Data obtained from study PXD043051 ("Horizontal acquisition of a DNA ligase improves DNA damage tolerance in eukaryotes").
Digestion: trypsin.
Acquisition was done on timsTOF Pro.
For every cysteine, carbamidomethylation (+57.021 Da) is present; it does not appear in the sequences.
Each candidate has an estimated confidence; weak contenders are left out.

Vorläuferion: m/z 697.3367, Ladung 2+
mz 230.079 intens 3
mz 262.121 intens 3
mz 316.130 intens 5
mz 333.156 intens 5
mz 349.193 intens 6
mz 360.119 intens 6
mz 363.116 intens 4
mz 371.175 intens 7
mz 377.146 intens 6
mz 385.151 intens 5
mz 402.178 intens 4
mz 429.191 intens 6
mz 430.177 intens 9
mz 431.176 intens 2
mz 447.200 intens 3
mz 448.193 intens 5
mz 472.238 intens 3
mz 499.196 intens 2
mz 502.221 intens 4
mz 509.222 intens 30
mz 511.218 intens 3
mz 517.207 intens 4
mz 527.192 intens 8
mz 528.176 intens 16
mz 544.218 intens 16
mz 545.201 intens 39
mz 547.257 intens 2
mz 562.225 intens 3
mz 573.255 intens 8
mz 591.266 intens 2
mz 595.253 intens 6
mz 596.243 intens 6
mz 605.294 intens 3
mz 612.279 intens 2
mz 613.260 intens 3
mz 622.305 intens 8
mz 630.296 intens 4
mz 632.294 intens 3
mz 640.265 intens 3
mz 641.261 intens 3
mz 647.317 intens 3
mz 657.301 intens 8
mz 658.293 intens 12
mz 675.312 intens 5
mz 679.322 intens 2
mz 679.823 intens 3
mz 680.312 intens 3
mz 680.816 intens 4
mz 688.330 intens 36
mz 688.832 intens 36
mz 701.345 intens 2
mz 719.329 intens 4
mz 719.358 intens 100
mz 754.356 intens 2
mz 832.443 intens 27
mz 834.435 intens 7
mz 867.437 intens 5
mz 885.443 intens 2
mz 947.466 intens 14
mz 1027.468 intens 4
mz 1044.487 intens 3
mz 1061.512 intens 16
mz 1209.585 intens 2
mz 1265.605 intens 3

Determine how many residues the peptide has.
Its length is 12 residues.

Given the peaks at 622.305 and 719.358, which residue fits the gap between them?
Gap: 97.053 | Match: proline (P) | Residue mass: 97.053

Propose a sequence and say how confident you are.
QGFNDLPICMAK
ID confidence: 99%

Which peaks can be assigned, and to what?
mz,ion
719.358,y6
545.201,b5-NH3
688.832,precursor-H2O^2+ iso1
688.330,precursor-H2O^2+
509.222,y4
832.443,y7
544.218,b5-H2O
1061.512,y9
947.466,y8
430.177,b4-NH3
622.305,y5
657.301,b6-H2O
573.255,internal PICMA
371.175,internal PIC
349.193,y3
429.191,b4-H2O
377.146,internal FND
867.437,b8-H2O
316.130,b3-NH3
333.156,b3
675.312,b6
363.116,internal CMA
1027.468,b9-H2O
1265.605,y11
647.317,a6
230.079,internal ND
1044.487,y9-NH3
447.200,b4
262.121,internal FN
562.225,b5
754.356,b7-H2O
885.443,b8

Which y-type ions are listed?
y3, y4, y5, y6, y7, y8, y9 and y11.